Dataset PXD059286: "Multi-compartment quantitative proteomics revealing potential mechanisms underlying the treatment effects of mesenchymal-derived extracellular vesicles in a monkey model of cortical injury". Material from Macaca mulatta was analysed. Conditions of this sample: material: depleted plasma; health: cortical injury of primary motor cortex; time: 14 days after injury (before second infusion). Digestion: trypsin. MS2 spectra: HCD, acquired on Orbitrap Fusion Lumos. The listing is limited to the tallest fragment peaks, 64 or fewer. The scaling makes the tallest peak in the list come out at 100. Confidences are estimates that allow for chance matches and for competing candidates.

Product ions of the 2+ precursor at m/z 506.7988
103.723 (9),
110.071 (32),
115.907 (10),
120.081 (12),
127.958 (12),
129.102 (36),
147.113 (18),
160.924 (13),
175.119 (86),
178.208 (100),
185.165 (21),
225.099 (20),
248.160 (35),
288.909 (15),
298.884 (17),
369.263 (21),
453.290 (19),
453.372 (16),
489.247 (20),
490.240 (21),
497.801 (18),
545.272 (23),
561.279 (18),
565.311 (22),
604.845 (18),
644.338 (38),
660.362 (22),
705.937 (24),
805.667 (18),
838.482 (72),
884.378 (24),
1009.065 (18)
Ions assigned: 175.119 -> y1 | 185.165 -> a2 | 369.263 -> b3 | 497.801 -> precursor-H2O 2+ | 545.272 -> y5 | 644.338 -> y6 | 838.482 -> b8
Peptide candidates: {"VLRVGSPER": "90%"}
Precursor mass error: +0.5 ppm; Intensity explained: 33%; Protein match: Complement C3 (LOC714514, A0A5F7ZKP5); Measured neutral mass: 1011.583 Da